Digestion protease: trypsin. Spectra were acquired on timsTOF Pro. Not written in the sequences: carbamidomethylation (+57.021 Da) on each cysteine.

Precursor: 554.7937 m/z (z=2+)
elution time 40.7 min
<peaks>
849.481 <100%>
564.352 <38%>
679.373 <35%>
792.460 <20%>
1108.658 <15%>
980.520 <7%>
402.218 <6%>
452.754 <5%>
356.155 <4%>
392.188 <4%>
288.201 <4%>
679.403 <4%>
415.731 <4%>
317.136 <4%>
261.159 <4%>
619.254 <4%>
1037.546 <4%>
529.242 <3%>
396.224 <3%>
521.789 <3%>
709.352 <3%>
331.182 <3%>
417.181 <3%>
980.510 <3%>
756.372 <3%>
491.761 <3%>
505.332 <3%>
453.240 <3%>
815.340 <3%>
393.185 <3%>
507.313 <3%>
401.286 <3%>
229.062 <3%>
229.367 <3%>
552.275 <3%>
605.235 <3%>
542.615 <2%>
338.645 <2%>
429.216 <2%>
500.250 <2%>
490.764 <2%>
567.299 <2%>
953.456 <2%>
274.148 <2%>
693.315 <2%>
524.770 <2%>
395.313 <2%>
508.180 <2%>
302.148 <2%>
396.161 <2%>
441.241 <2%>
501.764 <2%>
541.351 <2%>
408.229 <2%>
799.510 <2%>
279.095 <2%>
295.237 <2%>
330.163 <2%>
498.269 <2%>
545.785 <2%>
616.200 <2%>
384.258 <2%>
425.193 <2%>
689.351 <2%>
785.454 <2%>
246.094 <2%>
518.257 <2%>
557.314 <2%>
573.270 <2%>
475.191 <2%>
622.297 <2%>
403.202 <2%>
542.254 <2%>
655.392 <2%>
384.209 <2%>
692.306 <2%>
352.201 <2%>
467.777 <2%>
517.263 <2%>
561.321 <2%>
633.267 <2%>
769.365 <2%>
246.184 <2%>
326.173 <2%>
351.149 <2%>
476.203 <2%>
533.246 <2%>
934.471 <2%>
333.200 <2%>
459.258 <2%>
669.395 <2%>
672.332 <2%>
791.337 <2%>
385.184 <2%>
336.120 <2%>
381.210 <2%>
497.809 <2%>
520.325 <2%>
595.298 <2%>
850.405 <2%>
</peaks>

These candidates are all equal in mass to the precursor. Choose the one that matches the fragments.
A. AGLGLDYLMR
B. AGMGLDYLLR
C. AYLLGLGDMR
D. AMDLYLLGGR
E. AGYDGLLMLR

Candidate B. The counts of b and y ions that match are 4 for A, 10 for B, 3 for C, 2 for D and 5 for E.

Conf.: 99%
Labelled peaks: 279.095 is DY internal, 288.201 is y(2), 331.182 is y(5)-H2O(2+), 384.258 is y(3)-NH3, 401.286 is y(3), 417.181 is MGLD internal, 490.764 is y(8)(2+), 545.785 is precursor-H2O(2+), 564.352 is y(4), 679.373 is y(5), 792.460 is y(6), 849.481 is y(7), 934.471 is b(9), 980.520 is y(8), 1037.546 is y(9)